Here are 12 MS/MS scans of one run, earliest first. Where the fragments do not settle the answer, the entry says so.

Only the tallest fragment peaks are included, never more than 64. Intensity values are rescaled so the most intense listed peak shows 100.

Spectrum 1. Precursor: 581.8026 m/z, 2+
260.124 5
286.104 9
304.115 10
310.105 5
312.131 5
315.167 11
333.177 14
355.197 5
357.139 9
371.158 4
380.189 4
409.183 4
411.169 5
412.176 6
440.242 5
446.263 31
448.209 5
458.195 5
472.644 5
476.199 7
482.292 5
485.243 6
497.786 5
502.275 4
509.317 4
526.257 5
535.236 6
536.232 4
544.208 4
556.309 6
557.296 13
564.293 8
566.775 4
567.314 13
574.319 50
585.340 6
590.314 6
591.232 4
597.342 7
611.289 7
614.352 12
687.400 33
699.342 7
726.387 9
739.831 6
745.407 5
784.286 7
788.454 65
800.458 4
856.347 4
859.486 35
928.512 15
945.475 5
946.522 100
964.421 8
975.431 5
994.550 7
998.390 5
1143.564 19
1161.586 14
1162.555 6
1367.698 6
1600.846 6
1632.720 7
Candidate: SESATIQLEGK 99%
Matched intensity: 58% | Observed mass: 1161.591 Da | Order not shown by the fragments: S1-E2, E9-K11
Assigned peaks:
333.177 y3
446.263 y4
574.319 y5
687.400 y6
788.454 y7
859.486 y8
946.522 y9
304.115 b3
476.199 b5
315.167 y3-H2O
556.309 y5-H2O
557.296 y5-NH3
928.512 y9-H2O
286.104 b3-H2O
357.139 b4-H2O
260.124 internal SAT

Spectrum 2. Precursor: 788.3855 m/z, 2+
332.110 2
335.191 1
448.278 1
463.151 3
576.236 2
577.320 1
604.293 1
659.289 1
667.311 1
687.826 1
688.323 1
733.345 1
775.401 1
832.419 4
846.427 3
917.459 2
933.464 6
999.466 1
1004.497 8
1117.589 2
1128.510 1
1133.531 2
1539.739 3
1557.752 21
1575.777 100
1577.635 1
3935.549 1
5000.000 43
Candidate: QWQGLRDDELSTK 90%
Matched intensity: 50% | Observed mass: 1574.756 Da | Order not shown by the fragments: Q1-D8, S11-K13
Assigned peaks:
335.191 y3
448.278 y4
577.320 y5
999.466 b8
1128.510 b9
1575.777 parent

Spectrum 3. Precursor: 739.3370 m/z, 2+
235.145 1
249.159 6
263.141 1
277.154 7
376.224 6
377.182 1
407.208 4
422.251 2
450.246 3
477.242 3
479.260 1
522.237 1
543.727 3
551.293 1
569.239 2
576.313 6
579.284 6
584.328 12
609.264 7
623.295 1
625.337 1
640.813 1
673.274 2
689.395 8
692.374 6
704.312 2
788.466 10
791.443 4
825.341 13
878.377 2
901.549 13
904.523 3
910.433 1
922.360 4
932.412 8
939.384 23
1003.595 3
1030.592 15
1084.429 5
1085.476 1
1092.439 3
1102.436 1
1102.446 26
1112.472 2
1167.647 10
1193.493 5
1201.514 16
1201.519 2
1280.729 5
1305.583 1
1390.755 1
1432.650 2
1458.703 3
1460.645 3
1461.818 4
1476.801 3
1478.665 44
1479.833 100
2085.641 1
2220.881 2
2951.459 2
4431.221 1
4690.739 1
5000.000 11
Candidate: LYVYNSESDMTR 99%
Matched intensity: 27% | Observed mass: 1476.659 Da | Order not shown by the fragments: L1-Y2, S6-E7, M10-R12
Assigned peaks:
407.208 y3
522.237 y4
609.264 y5
825.341 y7
939.384 y8
1102.446 y9
1201.514 y10
277.154 b2
376.224 b3
922.360 y8-NH3
1084.429 y9-H2O
249.159 a2
377.182 internal VYN

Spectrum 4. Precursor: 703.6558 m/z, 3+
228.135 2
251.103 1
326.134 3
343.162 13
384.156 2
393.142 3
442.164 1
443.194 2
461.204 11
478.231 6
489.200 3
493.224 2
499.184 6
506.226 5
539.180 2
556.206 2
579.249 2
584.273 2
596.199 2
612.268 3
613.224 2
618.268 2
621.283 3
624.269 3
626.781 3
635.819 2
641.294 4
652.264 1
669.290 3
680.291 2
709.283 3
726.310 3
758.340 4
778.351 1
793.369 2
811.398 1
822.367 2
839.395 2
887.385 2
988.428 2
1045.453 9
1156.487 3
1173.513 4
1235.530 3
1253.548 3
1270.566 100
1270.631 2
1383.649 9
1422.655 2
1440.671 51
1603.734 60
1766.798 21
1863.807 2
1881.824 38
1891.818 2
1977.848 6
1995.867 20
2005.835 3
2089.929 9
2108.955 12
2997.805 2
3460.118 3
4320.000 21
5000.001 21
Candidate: INDYYGLPQGTEHQC(cam)WK 50%; LNDYYGLPQGTEHQC(cam)WK 50%
These differ only by I and L, which have the same mass.
Observed mass: 2107.946 Da
Assigned peaks (first sequence):
493.224 y3
621.283 y4
758.340 y5
887.385 y6
988.428 y7
1045.453 y8
1173.513 y9
1270.566 y10
1383.649 y11
1440.671 y12
1603.734 y13
1766.798 y14
1881.824 y15
1995.867 y16
228.135 b2
343.162 b3
506.226 b4
669.290 b5
726.310 b6
839.395 b7
1156.487 y9-NH3
1253.548 y10-NH3
626.781 y10-H2O^2+
1422.655 y12-H2O
793.369 y13-H2O^2+
1863.807 y15-H2O
1977.848 y16-H2O
326.134 b3-NH3
489.200 b4-NH3
652.264 b5-NH3
709.283 b6-NH3
822.367 b7-NH3
478.231 a4
641.294 a5
811.398 a7
2108.955 parent
384.156 internal YYG
393.142 internal NDY
442.164 internal DYY
499.184 internal DYYG
556.206 internal NDYY

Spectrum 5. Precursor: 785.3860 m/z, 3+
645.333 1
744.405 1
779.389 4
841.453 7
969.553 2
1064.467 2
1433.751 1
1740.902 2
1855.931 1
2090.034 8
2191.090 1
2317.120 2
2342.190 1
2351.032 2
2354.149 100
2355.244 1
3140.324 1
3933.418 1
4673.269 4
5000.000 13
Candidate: YTSFDHGITFTDKPVNINER 90%
Matched intensity: 83% | Observed mass: 2353.136 Da | Order not shown by the fragments: S3-F4, H6-I8, T9-D12, N16-R20
Assigned peaks:
645.333 y5
744.405 y6
841.453 y7
969.553 y8
1433.751 y12
1740.902 y15
1855.931 y16
2090.034 y18
2191.090 y19
779.389 parent-H2O^3+
2354.149 parent

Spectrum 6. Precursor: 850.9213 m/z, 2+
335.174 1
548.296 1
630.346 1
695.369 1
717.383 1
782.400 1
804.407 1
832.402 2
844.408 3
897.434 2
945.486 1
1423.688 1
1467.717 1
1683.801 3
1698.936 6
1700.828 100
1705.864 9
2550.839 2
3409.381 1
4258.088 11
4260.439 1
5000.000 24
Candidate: RMFLFSDGQANVGMK 90%
Matched intensity: 62% | Observed mass: 1699.828 Da | Order not shown by the fragments: R1-L4, G8-V12, M14-K15
Assigned peaks:
335.174 y3
804.407 y8
548.296 b4
695.369 b5
782.400 b6
897.434 b7
1423.688 b13
1700.828 parent

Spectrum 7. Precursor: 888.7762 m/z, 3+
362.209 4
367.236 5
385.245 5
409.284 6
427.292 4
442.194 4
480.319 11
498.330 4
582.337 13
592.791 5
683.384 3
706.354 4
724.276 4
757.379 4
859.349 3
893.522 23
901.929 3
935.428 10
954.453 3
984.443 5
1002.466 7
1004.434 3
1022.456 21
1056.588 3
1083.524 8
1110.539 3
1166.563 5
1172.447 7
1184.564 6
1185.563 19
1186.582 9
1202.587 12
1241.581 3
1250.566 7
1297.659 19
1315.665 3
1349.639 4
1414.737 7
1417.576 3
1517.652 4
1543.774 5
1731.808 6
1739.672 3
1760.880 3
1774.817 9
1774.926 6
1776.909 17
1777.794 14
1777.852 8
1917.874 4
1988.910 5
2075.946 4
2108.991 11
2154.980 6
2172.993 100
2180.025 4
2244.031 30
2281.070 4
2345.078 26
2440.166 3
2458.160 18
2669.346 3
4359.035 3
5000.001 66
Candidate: LVAC(cam)GSQNGTLTLVEVSDNLC(cam)TQGK 90%
Matched intensity: 21% | Observed mass: 2663.307 Da | Order not shown by the fragments: L1-T12, D18-N19, L20-K25
Assigned peaks:
706.354 y6
935.428 y8
1022.456 y9
1250.566 y11
1349.639 y12
1202.587 b12
1315.665 b13
1414.737 b14
1543.774 b15
1760.880 y16-NH3
1083.524 b11-H2O
1184.564 b12-H2O
1185.563 b12-NH3
1297.659 b13-H2O
427.292 internal LTLV

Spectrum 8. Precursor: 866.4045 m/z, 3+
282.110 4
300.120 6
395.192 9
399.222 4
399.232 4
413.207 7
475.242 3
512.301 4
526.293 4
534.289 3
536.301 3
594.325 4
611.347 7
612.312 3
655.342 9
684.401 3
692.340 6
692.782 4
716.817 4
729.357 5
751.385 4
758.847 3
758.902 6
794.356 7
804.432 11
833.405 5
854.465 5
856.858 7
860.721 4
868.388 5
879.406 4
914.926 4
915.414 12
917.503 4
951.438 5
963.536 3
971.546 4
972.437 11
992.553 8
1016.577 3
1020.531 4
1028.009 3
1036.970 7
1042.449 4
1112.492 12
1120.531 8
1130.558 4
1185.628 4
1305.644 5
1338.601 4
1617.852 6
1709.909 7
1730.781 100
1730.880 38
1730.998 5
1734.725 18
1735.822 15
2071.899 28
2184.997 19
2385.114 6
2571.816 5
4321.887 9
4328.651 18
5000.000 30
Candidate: DPSLLQDYGRDPQYADASIDAMR 90%
Matched intensity: 23% | Observed mass: 2596.192 Da | Order not shown by the fragments: D1-P2, Y8-Q13, Y14-A17, S18-R23
Assigned peaks:
692.340 y6
1112.492 y10
914.926 y16^2+
972.437 y17^2+
2071.899 y18
2184.997 y19
2385.114 y21
300.120 b3
413.207 b4
526.293 b5
282.110 b3-H2O
395.192 b4-H2O
915.414 b8-NH3
860.721 parent-NH3^3+

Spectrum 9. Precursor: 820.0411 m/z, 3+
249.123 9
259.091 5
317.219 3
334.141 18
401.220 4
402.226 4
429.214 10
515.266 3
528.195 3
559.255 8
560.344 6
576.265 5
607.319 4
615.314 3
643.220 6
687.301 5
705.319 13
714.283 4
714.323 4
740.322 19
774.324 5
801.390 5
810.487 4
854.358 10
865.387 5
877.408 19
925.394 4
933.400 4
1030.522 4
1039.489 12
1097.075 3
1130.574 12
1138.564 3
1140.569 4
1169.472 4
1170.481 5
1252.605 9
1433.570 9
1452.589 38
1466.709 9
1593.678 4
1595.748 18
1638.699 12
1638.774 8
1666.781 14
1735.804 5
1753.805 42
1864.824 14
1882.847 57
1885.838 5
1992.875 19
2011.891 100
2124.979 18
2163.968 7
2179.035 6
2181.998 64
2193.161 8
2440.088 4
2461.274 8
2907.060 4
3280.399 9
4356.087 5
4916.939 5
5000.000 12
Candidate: EFGLEESGEDINVGC(cam)FDKDGLK 99%
Matched intensity: 59% | Observed mass: 2457.101 Da | Order not shown by the fragments: E1-F2, G8-I11, G14-D17, K18-D19, G20-K22
Assigned peaks:
317.219 y3
560.344 y5
1039.489 y9
1138.564 y10
1252.605 y11
1666.781 y15
1753.805 y16
877.408 y16^2+
1882.847 y17
2011.891 y18
2124.979 y19
2181.998 y20
334.141 b3
576.265 b5
705.319 b6
1735.804 y16-H2O
1864.824 y17-H2O
2163.968 y20-H2O
429.214 b4-H2O
687.301 b6-H2O
774.324 b7-H2O
249.123 a2
259.091 internal EE

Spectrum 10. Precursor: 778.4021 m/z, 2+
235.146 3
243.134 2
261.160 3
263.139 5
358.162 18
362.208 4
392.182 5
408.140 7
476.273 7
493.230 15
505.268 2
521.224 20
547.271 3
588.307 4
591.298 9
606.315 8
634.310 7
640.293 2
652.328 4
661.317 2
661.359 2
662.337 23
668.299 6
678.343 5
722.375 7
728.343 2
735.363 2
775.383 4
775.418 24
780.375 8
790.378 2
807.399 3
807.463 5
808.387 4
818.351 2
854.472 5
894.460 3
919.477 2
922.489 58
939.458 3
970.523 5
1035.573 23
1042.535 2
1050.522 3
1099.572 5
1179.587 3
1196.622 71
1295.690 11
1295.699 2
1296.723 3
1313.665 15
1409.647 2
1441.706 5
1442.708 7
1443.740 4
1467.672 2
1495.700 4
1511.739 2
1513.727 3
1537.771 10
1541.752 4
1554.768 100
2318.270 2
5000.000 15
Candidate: IEDYIFLADTIDK 99%
Matched intensity: 42% | Observed mass: 1554.790 Da | Order not shown by the fragments: T10-K13
Assigned peaks:
476.273 y4
591.298 y5
662.337 y6
775.418 y7
922.489 y8
1035.573 y9
1313.665 y11
1442.708 y12
243.134 b2
358.162 b3
521.224 b4
634.310 b5
894.460 b7
493.230 a4
606.315 a5
392.182 internal DYI
408.140 internal EDY

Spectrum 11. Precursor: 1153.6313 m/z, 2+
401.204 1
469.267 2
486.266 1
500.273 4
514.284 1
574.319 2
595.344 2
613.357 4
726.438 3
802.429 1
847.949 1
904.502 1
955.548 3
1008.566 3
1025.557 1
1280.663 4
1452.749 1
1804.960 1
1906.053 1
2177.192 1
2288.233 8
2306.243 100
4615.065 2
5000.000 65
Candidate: ESALVLLQTAPMHIEVADLQK 90%
Matched intensity: 60% | Observed mass: 2305.248 Da | Order not shown by the fragments: S2-L4, P11-I14, E15-V16, A17-K21
Assigned peaks:
574.319 y5
802.429 y7
1280.663 y11
1452.749 y13
1906.053 y17
2177.192 y20
401.204 b4
500.273 b5
613.357 b6
726.438 b7
955.548 b9
595.344 b6-H2O
1008.566 b10-H2O
2306.243 parent

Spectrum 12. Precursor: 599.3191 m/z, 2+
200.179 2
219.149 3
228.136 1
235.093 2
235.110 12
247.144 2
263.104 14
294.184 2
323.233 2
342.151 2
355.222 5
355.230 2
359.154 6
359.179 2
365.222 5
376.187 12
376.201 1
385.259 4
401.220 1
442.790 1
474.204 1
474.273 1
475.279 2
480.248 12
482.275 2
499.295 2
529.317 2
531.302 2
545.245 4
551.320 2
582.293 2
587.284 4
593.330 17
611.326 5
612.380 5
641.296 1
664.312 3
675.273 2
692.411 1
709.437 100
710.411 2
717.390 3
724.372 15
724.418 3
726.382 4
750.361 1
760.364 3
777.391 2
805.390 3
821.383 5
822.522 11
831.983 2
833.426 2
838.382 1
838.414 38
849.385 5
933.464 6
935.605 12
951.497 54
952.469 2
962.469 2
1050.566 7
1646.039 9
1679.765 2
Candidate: FVLNMLDAFK 99%
Matched intensity: 37% | Observed mass: 1196.624 Da | Order not shown by the fragments: F9-K10
Assigned peaks:
294.184 y2
365.222 y3
480.248 y4
593.330 y5
724.372 y6
838.414 y7
951.497 y8
1050.566 y9
247.144 b2
474.273 b4
833.426 b7
821.383 y7-NH3
219.149 a2
474.204 internal NMLD

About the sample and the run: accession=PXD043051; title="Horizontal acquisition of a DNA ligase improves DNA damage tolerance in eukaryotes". This sample is of Adineta vaga origin. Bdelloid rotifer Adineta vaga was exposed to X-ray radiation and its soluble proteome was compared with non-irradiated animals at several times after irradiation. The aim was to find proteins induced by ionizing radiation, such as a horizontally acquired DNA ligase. Experimental condition: material: whole animal soluble protein extract. For digestion, trypsin was used. The instrument in this experiment was timsTOF Pro.